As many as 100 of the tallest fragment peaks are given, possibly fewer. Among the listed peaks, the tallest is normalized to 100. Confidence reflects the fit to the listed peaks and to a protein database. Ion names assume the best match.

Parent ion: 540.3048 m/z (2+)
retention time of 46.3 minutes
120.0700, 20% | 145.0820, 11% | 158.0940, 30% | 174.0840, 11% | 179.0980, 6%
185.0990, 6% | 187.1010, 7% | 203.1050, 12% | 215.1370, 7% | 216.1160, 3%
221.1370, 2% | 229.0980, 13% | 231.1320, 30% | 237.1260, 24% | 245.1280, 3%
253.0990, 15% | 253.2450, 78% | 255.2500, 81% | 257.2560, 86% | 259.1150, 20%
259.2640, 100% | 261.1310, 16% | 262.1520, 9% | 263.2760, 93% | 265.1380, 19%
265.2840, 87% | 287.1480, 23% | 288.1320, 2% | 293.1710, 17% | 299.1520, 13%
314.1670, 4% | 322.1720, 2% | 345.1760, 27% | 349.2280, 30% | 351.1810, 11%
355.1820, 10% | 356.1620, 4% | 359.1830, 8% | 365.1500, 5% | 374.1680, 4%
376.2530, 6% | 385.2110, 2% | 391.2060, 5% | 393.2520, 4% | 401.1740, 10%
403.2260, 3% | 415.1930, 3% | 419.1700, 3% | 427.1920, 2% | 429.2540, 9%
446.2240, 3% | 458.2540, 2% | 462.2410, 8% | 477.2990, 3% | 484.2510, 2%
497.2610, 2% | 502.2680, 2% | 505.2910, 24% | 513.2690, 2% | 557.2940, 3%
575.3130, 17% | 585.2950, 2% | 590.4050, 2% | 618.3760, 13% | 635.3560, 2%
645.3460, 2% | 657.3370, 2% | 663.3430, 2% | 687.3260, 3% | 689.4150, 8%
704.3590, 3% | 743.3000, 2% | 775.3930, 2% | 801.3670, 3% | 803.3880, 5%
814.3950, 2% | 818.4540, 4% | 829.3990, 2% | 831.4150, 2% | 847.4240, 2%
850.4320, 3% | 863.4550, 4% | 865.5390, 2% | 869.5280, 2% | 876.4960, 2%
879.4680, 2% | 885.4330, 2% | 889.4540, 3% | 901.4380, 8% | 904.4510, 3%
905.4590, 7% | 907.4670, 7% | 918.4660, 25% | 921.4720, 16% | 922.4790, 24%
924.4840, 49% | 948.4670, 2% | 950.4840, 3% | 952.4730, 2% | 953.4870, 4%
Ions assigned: 158.09 [y_1-NH3]; 245.13 [y_2-NH3]; 262.15 [y_2]; 374.17 [y_3-NH3]; 376.25 [b_1]; 477.30 [a_2]; 505.29 [b_2]; 557.29 [y_5-H2O]; 575.31 [y_5]; 618.38 [b_3]; 687.33 [y_6-NH3]; 689.42 [b_4]; 704.36 [y_6]; 818.45 [b_5]
Candidate: [+304.2071]-AELAESR (confidence 0.90)
Calculated monoisotopic mass: 1078.5943 Da | Share of listed intensity explained: 10% | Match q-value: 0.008 | Observed mass: 1078.595 Da | Residues the ladder does not order: S6-R7

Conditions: Biological source: Cricetulus griseus. Conditions of this sample: run type: fraction series; strain: CHO-K1 GS; material: cells; extract: tryptic peptides, high pH reversed-phase fraction; fraction: fraction 1. Proteins were digested with trypsin. MS instrument: timsTOF Pro.